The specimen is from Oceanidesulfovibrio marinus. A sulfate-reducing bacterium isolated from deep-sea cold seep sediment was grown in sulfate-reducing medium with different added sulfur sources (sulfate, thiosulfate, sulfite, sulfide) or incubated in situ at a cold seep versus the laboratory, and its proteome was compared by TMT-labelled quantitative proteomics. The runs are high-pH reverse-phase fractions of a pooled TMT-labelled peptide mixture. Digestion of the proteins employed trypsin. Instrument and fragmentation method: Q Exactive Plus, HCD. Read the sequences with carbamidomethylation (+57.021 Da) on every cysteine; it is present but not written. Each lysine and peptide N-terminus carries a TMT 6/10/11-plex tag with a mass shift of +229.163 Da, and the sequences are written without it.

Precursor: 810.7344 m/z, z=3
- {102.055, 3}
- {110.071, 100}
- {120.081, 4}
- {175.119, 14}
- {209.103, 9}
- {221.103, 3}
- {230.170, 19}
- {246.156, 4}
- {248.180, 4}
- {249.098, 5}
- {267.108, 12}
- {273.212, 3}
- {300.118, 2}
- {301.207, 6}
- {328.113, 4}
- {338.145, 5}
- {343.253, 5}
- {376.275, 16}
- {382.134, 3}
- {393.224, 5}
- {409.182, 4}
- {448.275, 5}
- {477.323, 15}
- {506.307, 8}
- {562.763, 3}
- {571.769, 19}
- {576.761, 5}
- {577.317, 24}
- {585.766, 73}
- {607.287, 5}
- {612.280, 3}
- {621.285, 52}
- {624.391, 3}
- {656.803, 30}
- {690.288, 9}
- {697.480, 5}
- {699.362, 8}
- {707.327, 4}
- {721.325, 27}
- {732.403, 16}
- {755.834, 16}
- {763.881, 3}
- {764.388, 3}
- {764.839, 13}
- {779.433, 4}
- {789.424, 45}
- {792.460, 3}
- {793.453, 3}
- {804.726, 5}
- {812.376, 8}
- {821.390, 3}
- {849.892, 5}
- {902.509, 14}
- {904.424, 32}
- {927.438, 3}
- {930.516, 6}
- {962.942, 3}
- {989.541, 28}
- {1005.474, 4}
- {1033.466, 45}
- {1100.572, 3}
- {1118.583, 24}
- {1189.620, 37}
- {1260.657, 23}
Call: AFEPDDEHAAESLGPELFAR
Probability correct: 99%
PTMs: only the fixed ones | Theoretical neutral mass: 2429.1702 Da | Error: +4.6 ppm | Explained intensity: 87% | Bonds covered: 16 of 19 | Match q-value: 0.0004 | Taxon: Oceanidesulfovibrio marinus | Neutral mass: 2429.181 Da | Cleavage: one end was not made by the enzyme
Fragment annotation:
imm. E 102.06
imm. H 110.07
imm. F 120.08
y1 175.12
HA internal 209.10
tag ion 230.17
y2 246.16
EH-H2O internal 249.10
EH internal 267.11
a1 273.21
b1 301.21
PDD internal 328.11
EHA internal 338.15
DEH internal 382.13
y3 393.22
EHAA internal 409.18
b2 448.28
y4 506.31
b8-H2O^2 576.76
b3 577.32
b8^2 585.77
b9-H2O^2 612.28
b9^2 621.29
b10^2 656.80
y13^2 699.36
b11^2 721.33
y6 732.40
b12-H2O^2 755.83
y14^2 763.88
y14^2+i 764.39
b12^2 764.84
y7 789.42
prec-H2O^3 804.73
b13-H2O^2 812.38
b13^2 821.39
b14^2 849.89
y8 902.51
b6 904.42
y17^2 927.44
b16^2 962.94
y9 989.54
a7 1005.47
b7 1033.47
y10-H2O 1100.57
y10 1118.58
y11 1189.62
y12 1260.66